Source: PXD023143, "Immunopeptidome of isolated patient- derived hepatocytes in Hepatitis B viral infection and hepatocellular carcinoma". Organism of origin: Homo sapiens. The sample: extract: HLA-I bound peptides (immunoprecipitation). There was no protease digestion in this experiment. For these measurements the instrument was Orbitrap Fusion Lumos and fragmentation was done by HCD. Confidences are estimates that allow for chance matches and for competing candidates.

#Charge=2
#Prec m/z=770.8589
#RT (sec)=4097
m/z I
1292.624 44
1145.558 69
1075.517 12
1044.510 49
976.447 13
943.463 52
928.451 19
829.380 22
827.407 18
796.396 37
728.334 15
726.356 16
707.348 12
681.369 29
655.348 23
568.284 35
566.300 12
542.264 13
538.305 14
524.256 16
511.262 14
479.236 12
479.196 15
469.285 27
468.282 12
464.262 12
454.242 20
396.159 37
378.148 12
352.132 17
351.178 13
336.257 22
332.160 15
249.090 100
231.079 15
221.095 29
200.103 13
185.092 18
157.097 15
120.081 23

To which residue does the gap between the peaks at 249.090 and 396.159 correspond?
The two peaks differ by 147.069; this matches phenylalanine (F), residue mass 147.068.

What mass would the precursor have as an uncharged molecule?
Subtract 1.00728 from the m/z and multiply the result by 2: 1539.703 Da.

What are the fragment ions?
ion	m/z
y4+	454.24
y5+ +G	511.26
y6+ +G	568.28
y7+ +L	681.37
y8+ +D	796.40
y9+ +F	943.46
y10+ +T	1044.51
y11+ +T	1145.56
y12+ +F	1292.62
b2+ +M[+15.9949]T	249.09
b3+ +F	396.16
y2-H2O+	200.10
b2-CH4SO+	185.09
b2-H2O+	231.08
b3-CH4SO+	332.16
b3-H2O+	378.15
b4-H2O+	479.20
a2+	221.10
internal GGHV	351.18
immonium F	120.08

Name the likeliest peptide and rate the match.
- M[+15.9949]TFTTFDLGGHVQA 99%

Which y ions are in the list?
y4, y5, y6, y7, y8, y9, y10, y11 and y12.

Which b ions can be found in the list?
b2 and b3.

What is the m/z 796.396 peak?
At m/z 796.396 the ion is y8+, which denotes the last 8 residues (DLGGHVQA), charge 1+.

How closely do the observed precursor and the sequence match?
m/z calculated: 770.8587. Resulting error: +0.3 ppm.